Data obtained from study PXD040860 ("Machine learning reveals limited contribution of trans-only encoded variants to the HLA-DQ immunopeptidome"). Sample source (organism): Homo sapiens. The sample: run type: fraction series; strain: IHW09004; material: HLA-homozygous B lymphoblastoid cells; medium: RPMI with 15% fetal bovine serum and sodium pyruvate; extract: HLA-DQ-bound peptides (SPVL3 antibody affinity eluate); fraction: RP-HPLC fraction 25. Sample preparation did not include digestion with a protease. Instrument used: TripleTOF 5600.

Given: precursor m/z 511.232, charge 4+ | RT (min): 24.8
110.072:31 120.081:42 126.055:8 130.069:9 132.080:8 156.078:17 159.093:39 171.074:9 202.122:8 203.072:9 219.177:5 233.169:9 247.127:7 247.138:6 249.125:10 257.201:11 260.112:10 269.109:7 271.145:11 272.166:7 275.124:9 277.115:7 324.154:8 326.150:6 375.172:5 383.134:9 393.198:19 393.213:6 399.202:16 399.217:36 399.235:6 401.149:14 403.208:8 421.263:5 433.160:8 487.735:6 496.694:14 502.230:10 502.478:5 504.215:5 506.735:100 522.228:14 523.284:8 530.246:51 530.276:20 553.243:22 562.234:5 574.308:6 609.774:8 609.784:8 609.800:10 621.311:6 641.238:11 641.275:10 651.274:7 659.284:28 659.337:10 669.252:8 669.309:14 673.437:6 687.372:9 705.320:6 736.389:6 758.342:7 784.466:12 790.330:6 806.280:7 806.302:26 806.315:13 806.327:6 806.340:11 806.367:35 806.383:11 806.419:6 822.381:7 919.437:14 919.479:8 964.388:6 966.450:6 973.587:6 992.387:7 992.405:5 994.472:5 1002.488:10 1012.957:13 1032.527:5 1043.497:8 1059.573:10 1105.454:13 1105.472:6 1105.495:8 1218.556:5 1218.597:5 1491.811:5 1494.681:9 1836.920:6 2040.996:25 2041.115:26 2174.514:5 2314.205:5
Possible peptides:
1. ESWM[+15.9949]HHWLLFEMSRH	probable, 90%
2. ESW[+15.9949]MHHWLLFEMSRH	unlikely, 5%
Too few site-determining ions to place the modification firmly.
Share of listed intensity explained: 49%
Cleavages seen: 8 of 14
Source protein: HLA class II histocompatibility antigen gamma chain (CD74, P04233)
Assignments (top candidate): 156.078 -> y1, 399.217 -> y3, 530.246 -> y4, 659.284 -> y5, 806.367 -> y6, 919.437 -> y7, 1032.527 -> y8, 1218.597 -> y9, 609.800 -> y9²⁺, 562.234 -> b8²⁺, 375.172 -> b8³⁺, 822.381 -> b12²⁺, 641.275 -> y5-H2O, 669.309 -> y10-H2O²⁺, 669.252 -> b5-H2O, 806.302 -> b6-H2O, 992.387 -> b7-H2O, 496.694 -> b7-H2O²⁺, 1105.472 -> b8-H2O, 553.243 -> b8-H2O²⁺, 1218.556 -> b9-H2O, 609.784 -> b9-H2O²⁺, 1494.681 -> b11-H2O, 506.735 -> precursor-H2O⁴⁺, 247.127 -> internal HH-CO, 249.125 -> internal FE-CO, 275.124 -> internal HH, 277.115 -> internal FE, 504.215 -> internal EMSR, 110.072 -> immonium H, 120.081 -> immonium F, 159.093 -> immonium W